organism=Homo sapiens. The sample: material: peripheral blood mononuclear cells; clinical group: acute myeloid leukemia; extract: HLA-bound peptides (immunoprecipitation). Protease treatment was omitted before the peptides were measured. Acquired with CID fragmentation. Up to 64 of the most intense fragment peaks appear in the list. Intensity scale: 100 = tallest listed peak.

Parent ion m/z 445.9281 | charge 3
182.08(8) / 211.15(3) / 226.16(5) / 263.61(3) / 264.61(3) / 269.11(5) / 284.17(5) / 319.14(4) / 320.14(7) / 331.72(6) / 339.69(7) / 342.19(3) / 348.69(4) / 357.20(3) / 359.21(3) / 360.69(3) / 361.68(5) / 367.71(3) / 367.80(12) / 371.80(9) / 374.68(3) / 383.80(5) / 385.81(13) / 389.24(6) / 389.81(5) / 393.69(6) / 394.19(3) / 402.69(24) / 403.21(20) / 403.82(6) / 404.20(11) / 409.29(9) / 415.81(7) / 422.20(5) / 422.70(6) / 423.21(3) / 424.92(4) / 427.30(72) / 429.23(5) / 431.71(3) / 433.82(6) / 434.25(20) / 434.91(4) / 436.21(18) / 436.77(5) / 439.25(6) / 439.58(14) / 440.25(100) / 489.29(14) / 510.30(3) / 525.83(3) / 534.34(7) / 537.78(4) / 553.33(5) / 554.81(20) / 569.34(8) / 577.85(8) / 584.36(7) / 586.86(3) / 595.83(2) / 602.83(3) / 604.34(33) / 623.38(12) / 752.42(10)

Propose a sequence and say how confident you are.
KVMPKELKLSY (almost certain, 99%)

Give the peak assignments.
182.08 is y1 | 211.15 is b2-NH3 | 226.16 is PK internal | 269.11 is y2 | 284.17 is b5-NH3++ | 342.19 is b3-NH3 | 348.69 is b6-NH3++ | 357.20 is b6++ | 359.21 is b3 | 367.71 is y6-H2O++ | 440.25 is parent-NH3+++ | 489.29 is y8++ | 510.30 is y4 | 525.83 is b9-NH3++ | 534.34 is b9++ | 554.81 is y9++ | 569.34 is b10-NH3++ | 577.85 is b10++ | 584.36 is b5 | 595.83 is y10-NH3++ | 604.34 is y10++ | 623.38 is y5 | 752.42 is y6

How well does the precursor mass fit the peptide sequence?
The theoretical m/z is 445.9283, which gives an error of -0.5 ppm.

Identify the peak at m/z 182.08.
The signal at m/z 182.08 is annotated y1: the last residue (Y), charge 1+.